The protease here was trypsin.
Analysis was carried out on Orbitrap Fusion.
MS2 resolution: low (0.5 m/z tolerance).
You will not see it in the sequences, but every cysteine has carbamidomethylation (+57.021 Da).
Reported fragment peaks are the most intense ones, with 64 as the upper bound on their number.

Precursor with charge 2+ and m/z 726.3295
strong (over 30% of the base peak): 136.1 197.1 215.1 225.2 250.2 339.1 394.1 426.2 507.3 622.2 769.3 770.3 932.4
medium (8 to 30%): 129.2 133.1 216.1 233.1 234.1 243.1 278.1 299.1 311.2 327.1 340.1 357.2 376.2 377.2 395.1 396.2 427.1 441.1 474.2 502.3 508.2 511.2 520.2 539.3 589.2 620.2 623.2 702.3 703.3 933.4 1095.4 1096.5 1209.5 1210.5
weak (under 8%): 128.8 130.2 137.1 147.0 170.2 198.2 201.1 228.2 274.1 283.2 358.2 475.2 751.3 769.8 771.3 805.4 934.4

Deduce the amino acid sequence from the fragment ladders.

The neutral mass calculated from the precursor m/z 726.3295 and charge 2+ is 1450.644 Da.

y series, read from the C-terminus, beginning at water plus a proton (19.018):
y1 147.0: +128.0 = K/Q
y2 234.1: +87.1 = S
y3 394.1: +160.0 = C(+57.02)
y4 507.3: +113.2 = L/I
y5 622.2: +114.9 = D
y6 769.3: +147.1 = F
y7 932.4: +163.1 = Y
y8 1095.4: +163.0 = Y
y9 1209.5: +114.1 = N
Subtracting the last y ion from MH+: 242.2 = a gap, perhaps E + L/I, or K/Q + N

b ladder as read from the N-terminus, with a proton (1.007) as the base:
b2 243.1: +242.1 = a gap, perhaps E + L/I, or K/Q + N
b3 357.2: +114.1 = N
b4 520.2: +163.0 = Y

What the steps support is [242.1]NYYFDLCS(K/Q); they leave the rest open. L = Leu or Ile.

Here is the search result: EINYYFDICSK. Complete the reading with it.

- EI: calculated 242.127, observed 242.1
The whole peptide comes to 1450.644 Da, against 1450.644 measured.

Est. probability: 99%
Labelled peaks:
- 394.1: y3
- 215.1: a2
- 339.1: b3-H2O
- 769.3: y6
- 507.3: y4
- 932.4: y7
- 622.2: y5
- 136.1: imm. Y
- 225.2: b2-H2O
- 234.1: y2
- 933.4: y7 M+1
- 357.2: b3
- 1095.4: y8
- 376.2: y3-H2O or y6-H2O++
- 243.1: b2
- 395.1: y3 M+1
- 502.3: b4-H2O
- 1209.5: y9
- 539.3: y8-H2O++
- 623.2: y5 M+1
- 1096.5: y8 M+1
- 508.2: y4 M+1
- 1210.5: y9 M+1
- 129.2: y1-H2O
- 520.2: b4
- 751.3: y6-H2O
- 147.0: y1
- 358.2: b3 M+1